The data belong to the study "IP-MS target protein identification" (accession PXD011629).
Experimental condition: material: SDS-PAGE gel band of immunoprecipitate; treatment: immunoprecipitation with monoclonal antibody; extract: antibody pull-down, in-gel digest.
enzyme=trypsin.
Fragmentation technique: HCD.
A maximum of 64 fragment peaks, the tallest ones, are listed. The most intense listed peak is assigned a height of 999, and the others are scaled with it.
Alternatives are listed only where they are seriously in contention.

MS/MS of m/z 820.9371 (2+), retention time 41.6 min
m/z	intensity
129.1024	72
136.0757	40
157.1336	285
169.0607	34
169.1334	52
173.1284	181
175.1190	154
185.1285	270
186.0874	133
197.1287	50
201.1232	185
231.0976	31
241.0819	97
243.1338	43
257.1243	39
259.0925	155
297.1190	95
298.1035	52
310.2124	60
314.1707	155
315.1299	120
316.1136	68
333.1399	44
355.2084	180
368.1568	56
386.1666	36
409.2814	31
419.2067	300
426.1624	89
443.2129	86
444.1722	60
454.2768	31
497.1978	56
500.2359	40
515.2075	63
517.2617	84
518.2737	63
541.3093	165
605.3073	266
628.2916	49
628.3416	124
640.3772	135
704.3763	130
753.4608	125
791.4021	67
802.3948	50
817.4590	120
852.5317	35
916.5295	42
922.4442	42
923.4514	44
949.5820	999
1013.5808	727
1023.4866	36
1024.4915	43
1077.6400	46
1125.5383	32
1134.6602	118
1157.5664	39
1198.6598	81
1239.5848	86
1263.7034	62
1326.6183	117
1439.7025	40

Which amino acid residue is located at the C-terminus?
Arginine, written R.

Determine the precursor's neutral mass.
Subtract 1.00728 from the m/z and multiply the result by 2: 1639.860 Da.

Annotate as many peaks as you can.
{"a2": 157.1336, "y1": 175.1190, "b2": 185.1285, "internal EGQ-H2O": 297.1190, "internal EEG-H2O": 298.1035, "internal PVL": 310.2124, "b3": 314.1707, "internal EGQ": 315.1299, "internal EEG": 316.1136, "y3-CH4SO": 355.2084, "internal PVLV": 409.2814, "y3": 419.2067, "b4": 443.2129, "internal EEGQ": 444.1722, "y4-CH4SO": 454.2768, "b5": 500.2359, "y4": 518.2737, "y5-CH4SO": 541.3093, "y5": 605.3073, "b6": 628.2916, "y6-CH4SO": 640.3772, "y6": 704.3763, "y7-CH4SO": 753.4608, "y7": 817.4590, "y8-CH4SO": 852.5317, "y8": 916.5295, "y9-CH4SO": 949.5820, "y9": 1013.5808, "y10-CH4SO": 1077.6400, "y11-CH4SO": 1134.6602, "y11": 1198.6598, "y12-CH4SO": 1263.7034}

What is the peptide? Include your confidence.
AIEEGQPVLVSVPM[Oxidation]R
Match probability: 99%
Alternative assignments: -

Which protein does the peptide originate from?
RAS protein activator like-3 (RASAL3, Q86YV0, Homo sapiens), residues 735 to 749.